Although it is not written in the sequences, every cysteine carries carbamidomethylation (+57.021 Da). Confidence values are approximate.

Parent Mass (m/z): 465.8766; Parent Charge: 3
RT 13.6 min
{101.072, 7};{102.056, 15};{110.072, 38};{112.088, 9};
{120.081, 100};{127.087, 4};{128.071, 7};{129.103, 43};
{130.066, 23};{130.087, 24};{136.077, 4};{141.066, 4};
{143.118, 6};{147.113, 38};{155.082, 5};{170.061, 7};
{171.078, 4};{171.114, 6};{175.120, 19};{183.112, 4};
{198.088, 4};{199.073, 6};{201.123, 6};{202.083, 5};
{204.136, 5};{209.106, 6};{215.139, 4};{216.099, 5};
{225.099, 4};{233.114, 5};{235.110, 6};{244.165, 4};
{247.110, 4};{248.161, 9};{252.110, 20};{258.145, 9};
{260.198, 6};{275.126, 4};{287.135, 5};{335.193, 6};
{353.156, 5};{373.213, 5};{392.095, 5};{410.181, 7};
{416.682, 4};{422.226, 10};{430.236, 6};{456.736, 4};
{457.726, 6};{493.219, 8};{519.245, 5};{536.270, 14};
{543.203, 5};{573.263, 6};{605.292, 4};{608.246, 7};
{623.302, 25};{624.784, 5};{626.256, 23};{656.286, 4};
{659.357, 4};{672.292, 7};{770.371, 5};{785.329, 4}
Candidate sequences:
#1 HNTGTDFSNSSTK (99%)
Modified residues: none; Chemical formula: C56H86N18O24; Bonds covered: 10 of 12; From protein: Deubiquitinating protein VCPIP1 (VCPIP1, Q96JH7); Residues: 1054-1066; Organism: Homo sapiens; Neutral mass: 1394.608 Da
What each peak is:
110.072: immonium H
120.081: immonium F
129.103: y1-H2O
130.087: y1-NH3
147.113: y1
198.088: NT-H2O internal
202.083: SN internal
216.099: NT internal
235.110: FS internal
247.110: b5-H2O^2
248.161: y2
252.110: b2
335.193: y3
353.156: b3
410.181: b4
422.226: y4
493.219: b5-H2O
519.245: y5-NH3
536.270: y5
605.292: y6-H2O
608.246: b6-H2O
623.302: y6
626.256: b6
770.371: y7

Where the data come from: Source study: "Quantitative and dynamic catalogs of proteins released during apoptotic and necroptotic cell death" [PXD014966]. The material is from Homo sapiens. The protease used was trypsin. Ions fragmented via HCD.